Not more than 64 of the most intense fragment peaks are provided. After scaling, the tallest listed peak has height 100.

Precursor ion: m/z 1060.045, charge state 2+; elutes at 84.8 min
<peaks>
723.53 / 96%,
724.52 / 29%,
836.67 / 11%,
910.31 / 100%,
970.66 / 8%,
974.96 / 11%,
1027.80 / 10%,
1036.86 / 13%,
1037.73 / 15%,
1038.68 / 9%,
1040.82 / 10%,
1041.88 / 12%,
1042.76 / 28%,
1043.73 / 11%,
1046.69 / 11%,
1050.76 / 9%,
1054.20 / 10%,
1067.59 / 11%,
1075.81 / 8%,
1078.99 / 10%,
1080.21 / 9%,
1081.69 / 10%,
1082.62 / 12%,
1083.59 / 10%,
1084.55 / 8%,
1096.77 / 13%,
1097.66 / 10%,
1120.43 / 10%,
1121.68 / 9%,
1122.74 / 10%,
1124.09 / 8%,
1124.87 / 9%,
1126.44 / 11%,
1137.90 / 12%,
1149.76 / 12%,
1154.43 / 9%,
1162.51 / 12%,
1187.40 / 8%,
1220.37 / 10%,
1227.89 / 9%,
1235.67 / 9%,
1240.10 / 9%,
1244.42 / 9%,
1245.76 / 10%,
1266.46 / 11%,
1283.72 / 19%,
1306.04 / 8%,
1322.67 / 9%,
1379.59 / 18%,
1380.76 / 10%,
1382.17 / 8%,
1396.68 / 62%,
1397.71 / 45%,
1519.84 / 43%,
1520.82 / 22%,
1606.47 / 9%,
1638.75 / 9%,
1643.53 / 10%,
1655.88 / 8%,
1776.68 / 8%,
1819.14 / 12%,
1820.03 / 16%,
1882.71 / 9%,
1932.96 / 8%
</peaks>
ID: [+57.0215]-NEPTTPSWLAEIPPWVPK (medium, 65%); else NE[+57.0215]PTTPSWLAEIPPWVPK (very low, 20%)
The fragments leave the site open.
Source protein: Microtubule-associated protein 1A (Map1a, Q9QYR6)
Species: Mus musculus
Measured neutral mass: 2118.075 Da
Explained peaks (first sequence):
723.53  y6
724.52  y6 isotope
836.67  y7
910.31  y16++
970.66  b8
974.96  y17++
1036.86  y9
1149.76  y10
1283.72  b11
1396.68  b12
1397.71  b12 isotope
1519.84  y13
1520.82  y13 isotope
1776.68  b15
1819.14  y16
1820.03  y16 isotope

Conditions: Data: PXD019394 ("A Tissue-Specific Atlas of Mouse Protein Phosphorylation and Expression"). The sample was prepared from Mus musculus. The sample: run type: fraction series; material: brain; extract: whole proteome, in-gel tryptic digest; fraction: 1. Protein cleavage by trypsin. Instrument and fragmentation method: LTQ Orbitrap, CID. Fragment m/z values are accurate only to about 0.5.